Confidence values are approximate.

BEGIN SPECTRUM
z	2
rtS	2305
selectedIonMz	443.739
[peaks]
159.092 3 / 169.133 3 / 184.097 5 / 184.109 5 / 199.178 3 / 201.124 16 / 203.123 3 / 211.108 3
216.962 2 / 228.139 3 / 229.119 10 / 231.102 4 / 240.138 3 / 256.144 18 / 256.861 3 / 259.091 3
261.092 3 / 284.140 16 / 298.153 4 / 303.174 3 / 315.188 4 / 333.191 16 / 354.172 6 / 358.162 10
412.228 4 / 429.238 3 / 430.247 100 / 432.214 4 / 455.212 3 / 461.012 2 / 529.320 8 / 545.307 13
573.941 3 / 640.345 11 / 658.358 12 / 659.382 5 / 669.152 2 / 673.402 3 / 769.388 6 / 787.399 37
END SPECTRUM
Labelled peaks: 333.191: y2 +WK | 430.247: y3 +P | 529.320: y4 +V | 658.358: y5 +E | 787.399: y6 +E | 229.119: b2 +VE | 358.162: b3 +E | 640.345: y5-H2O | 769.388: y6-H2O | 211.108: b2-H2O | 201.124: a2 | 256.144: int(PW-CO) | 259.091: int(EE) | 284.140: int(PW) | 455.212: int(EEVP) | 159.092: immonium W
Putative IDs:
1. VEEVPWK: 99%
PTMs: none
Calculated monoisotopic mass: 885.4596 Da
Bond coverage: 5 of 6
From protein: Uricase (Uox, P25688)
Protein positions: 112-118
Organism: Mus musculus
Termini: one end was not made by the enzyme

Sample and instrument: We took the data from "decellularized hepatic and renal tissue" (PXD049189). The sample was obtained from Mus musculus. Decellularized scaffolds extracted with 4% CHAPS tris buffer plus protease inhibitors, urea, FASP on-filter trypsin digestion, ZipTip C18 desalting; nanoLC (2–44% acetonitrile, 90 min) on Impact II ESI-QTOF; label-free quantification. The sample was digested using trypsin. Instrument | impact II.